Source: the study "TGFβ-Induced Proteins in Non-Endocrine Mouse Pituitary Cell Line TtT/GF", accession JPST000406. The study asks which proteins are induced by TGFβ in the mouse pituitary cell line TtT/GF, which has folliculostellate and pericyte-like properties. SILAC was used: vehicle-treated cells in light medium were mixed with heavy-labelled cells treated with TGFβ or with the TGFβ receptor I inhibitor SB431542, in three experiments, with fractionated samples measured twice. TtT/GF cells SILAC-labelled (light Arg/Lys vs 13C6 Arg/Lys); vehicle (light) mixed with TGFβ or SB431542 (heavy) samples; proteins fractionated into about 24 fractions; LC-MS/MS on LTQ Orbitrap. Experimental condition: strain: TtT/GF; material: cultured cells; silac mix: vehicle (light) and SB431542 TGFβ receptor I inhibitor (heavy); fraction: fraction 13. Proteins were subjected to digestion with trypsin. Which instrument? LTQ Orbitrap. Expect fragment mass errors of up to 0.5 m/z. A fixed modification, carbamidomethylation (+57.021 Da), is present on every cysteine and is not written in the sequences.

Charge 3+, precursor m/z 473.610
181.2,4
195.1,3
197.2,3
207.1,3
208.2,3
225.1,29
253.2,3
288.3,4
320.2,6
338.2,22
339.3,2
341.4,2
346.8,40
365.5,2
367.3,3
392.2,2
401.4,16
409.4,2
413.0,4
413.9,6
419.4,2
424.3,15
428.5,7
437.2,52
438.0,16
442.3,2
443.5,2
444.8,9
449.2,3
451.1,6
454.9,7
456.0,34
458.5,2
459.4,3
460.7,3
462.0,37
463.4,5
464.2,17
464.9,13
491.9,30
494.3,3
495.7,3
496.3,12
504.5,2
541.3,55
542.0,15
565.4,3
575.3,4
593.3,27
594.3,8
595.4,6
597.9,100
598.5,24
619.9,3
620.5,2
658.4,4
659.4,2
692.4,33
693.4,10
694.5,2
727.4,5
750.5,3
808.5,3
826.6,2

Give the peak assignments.
y1 +R(+6.02) = 181.2, y3 +AD = 367.3, y4 +E = 496.3, y6 +PV = 692.4, y6^2 = 346.8, y7 +K(+6.02) = 826.6, y8^2 +V = 463.4, y9^2 +G = 491.9, y10^2 +V = 541.3, y11^2 +L = 597.9, y12^3 +H = 444.8, b2 +SH = 225.1, b3 +L = 338.2, b4 +V = 437.2, b5 +G = 494.3, b6 +V = 593.3, b7 +K(+6.02) = 727.4, b9^2 +PV = 462.0, b12^2 +EAD = 619.9, y7-18 = 808.5, b2-18 = 207.1, b3-18 = 320.2, b6-18 = 575.3, b6 M+1 = 594.3, y6 M+1 = 693.4

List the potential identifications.
SHLVGVK(+6.02)PVEADR(+6.02), confident

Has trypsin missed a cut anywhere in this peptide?
Missed cleavages: none.

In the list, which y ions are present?
y1, y3, y4, y6, y7, y8, y9, y10, y11 and y12.

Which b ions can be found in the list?
b2, b3, b4, b5, b6, b7, b9 and b12.